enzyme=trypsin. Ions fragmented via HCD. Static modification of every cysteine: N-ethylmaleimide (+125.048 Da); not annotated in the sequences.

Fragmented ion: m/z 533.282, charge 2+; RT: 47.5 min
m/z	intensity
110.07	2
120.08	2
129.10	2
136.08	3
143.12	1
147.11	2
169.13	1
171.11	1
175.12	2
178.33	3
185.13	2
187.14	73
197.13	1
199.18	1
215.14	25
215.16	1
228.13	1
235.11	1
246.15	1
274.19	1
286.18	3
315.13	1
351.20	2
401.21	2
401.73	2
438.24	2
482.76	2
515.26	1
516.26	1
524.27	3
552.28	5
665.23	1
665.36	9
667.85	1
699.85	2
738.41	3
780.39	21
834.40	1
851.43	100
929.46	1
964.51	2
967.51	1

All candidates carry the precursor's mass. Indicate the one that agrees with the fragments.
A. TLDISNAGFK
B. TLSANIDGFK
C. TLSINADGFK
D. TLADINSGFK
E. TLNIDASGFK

D; TLADINSGFK.

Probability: 99%
Marked peaks: 120.08 = F immonium, 129.10 = y1-H2O, 147.11 = y1, 185.13 = internal LA, 187.14 = a2, 197.13 = b2-H2O, 215.14 = b2, 228.13 = internal IN, 286.18 = b3, 351.20 = y3, 401.21 = b4, 438.24 = y4, 482.76 = y9^2, 552.28 = y5, 665.36 = y6, 780.39 = y7, 834.40 = y8-NH3, 851.43 = y8, 964.51 = y9